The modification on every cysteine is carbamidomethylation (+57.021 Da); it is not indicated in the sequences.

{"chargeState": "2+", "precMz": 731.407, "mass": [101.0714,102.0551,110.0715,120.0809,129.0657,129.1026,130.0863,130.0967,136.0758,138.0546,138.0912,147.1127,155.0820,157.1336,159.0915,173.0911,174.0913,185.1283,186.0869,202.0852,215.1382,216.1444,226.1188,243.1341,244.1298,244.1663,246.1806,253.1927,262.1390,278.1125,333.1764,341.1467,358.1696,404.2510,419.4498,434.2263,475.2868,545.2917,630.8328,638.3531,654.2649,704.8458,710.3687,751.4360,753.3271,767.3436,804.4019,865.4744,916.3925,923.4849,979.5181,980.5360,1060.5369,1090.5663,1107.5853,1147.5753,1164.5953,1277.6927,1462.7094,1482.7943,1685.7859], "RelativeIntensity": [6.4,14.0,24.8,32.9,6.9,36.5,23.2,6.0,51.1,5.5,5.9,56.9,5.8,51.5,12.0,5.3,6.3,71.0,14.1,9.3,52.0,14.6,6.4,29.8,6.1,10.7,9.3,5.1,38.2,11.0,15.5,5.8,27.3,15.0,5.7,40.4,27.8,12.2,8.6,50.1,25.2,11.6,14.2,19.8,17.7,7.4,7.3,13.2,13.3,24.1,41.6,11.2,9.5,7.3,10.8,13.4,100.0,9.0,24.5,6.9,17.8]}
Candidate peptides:
- ALIGQNNLYASAVK | 99%
Mods: none
Calculated monoisotopic mass: 1460.7987 Da
Backbone bonds with an ion: 11 of 13
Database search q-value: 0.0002
Precursor neutral mass: 1460.799 Da
Ions assigned:
147.1127  y(1)
246.1806  y(2)
404.2510  y(4)
475.2868  y(5)
638.3531  y(6)
751.4360  y(7)
865.4744  y(8)
979.5181  y(9)
1107.5853  y(10)
1164.5953  y(11)
1277.6927  y(12)
185.1283  b(2)
129.1026  y(1)-H2O
130.0863  y(1)-NH3
1090.5663  y(10)-NH3
545.2917  y(10)-H2O(2+)
1147.5753  y(11)-NH3
630.8328  y(12)-NH3(2+)
157.1336  a(2)
186.0869  internal-GQ
101.0714  imm Q
136.0758  imm Y

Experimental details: organism=Flavobacterium johnsoniae. Experimental condition: strain: CJ1827 (streptomycin-resistant derivative of ATCC 17061); material: cell lysate; medium: Casitone Yeast Extract (CYE); extract: anti-GFP co-immunoprecipitation after DSSO cross-linking. The sample was digested using trypsin. For these measurements the instrument was Q Exactive Plus. Note that fragments of known charge are reported as if singly charged.